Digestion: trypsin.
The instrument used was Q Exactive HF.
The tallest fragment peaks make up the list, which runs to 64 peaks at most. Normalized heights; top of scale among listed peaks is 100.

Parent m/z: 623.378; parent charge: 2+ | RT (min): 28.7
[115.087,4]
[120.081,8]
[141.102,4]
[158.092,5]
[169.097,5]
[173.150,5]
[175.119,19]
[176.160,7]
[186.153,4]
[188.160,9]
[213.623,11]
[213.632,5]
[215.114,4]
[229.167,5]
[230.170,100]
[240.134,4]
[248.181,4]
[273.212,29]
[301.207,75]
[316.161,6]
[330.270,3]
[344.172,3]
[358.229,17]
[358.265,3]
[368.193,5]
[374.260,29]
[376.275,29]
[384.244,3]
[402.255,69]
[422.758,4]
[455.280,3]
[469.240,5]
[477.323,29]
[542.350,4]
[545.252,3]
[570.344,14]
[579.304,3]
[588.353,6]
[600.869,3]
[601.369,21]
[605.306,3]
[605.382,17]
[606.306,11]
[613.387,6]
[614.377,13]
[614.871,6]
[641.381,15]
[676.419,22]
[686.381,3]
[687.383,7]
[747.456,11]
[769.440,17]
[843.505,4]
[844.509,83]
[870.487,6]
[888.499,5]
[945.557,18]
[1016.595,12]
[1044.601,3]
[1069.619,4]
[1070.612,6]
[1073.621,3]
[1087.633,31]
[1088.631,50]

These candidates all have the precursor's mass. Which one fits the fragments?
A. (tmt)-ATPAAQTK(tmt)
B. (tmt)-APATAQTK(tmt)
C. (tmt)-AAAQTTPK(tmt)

Answer: A
Counting the matched b and y ions gives 14 for A, 10 for B and 5 for C.

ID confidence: 99%
Matched peaks:
y1+: 376.275
y2+: 477.323
y3+: 605.382
y4+: 676.419
y5+: 747.456
y6+: 844.509
y6++: 422.758
y7+: 945.557
b1+: 301.207
b2+: 402.255
b4+: 570.344
b5+: 641.381
b6+: 769.440
b7+: 870.487
y1-H2O+: 358.265
y3-NH3+: 588.353
b2-H2O+: 384.244
a1+: 273.212
a2+: 374.260
a4+: 542.350
a5+: 613.387
parent-H2O++: 614.377
parent-NH3++: 614.871
internal-PA-CO: 141.102
internal-PA: 169.097
internal-PAA: 240.134
internal-PAAQ: 368.193
internal-PAAQT: 469.240
whole tag: 230.170